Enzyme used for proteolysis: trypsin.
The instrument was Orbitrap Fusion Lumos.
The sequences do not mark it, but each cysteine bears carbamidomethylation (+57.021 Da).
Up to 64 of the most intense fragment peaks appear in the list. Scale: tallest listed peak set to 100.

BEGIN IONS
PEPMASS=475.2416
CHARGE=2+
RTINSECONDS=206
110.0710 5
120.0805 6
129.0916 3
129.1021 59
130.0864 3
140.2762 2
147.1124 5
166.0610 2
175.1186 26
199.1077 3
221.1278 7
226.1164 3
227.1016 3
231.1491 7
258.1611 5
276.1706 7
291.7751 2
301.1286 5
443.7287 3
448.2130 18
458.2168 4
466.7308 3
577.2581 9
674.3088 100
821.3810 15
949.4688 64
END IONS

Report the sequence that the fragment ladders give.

Charge 2+ and m/z 475.2416 put the neutral mass of the precursor at 948.469 Da.

y-ion ladder, read starting at the C-terminus, from H2O plus a proton (19.018):
y1 175.1186: +156.1008 = R
y? 448.2130: +273.0944 = possibly S + W (order not shown)
y? 577.2581: +129.0451 = E
y? 674.3088: +97.0507 = P
y? 821.3810: +147.0722 = F
Subtract the last y ion from the whole peptide (MH+): 128.09 = K

Result: KFPE[273.0944 Da]R, incomplete where a mass is shown.

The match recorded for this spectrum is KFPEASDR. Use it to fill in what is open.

ASD weighs 273.096, for the gap of 273.0944.
Total: 948.466 Da calculated, 948.469 Da from the precursor.

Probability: 99%
Peak assignments: {"imm. F": 120.0805, "y1": 175.1186, "int(PE-CO)": 199.1077, "int(PE)": 227.1016, "b2-H2O": 258.1611, "b2": 276.1706, "y4": 448.2130, "prec-NH3 2+": 466.7308, "y5": 577.2581, "y6": 674.3088, "y7": 821.3810, "prec": 949.4688}